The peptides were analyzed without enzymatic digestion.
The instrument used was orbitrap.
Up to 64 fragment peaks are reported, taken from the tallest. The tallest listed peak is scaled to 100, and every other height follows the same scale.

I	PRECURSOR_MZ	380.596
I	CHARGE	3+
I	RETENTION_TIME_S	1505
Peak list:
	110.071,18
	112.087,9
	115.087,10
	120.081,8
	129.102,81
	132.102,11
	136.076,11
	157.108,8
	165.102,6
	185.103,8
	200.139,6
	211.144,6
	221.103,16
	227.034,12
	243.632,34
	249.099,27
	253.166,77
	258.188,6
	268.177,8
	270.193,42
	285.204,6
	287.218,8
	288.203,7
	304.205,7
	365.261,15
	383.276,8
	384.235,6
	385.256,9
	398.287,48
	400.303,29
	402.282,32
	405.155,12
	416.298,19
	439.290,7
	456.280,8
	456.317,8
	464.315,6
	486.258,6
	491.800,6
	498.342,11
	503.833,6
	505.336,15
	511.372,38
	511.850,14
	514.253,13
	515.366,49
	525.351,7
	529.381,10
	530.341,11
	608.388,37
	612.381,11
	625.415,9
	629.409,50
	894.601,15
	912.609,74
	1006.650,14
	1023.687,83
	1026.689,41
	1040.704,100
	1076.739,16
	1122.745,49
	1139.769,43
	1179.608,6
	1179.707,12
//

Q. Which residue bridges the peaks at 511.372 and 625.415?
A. The spacing of 114.043 matches asparagine (N), whose residue mass is 114.043.

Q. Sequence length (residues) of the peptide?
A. The peptide has 9 residues.

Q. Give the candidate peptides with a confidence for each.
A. IRLKNIRKV (99%)

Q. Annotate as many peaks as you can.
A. 253.166 (b2-NH3) | 629.409 (y5) | 515.366 (y4) | 398.287 (internal-RLK) | 1139.769 (p) | 270.193 (b2) | 1026.689 (y8) | 511.372 (b4) | 608.388 (b5-NH3) | 402.282 (y3) | 505.336 (y8-NH3 2+) | 894.601 (b7) | 511.850 (b8 2+) | 612.381 (y5-NH3) | 498.342 (y4-NH3) | 385.256 (y3-NH3) | 112.087 (imm R-NH3) | 625.415 (b5) | 383.276 (b3) | 304.205 (b5-H2O 2+) | 439.290 (b7-NH3 2+) | 258.188 (y4 2+) | 384.235 (internal-NIR)

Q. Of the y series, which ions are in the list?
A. y3, y4, y5 and y8.

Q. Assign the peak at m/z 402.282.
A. m/z 402.282 represents y3, namely the last 3 residues (RKV), charge 1+.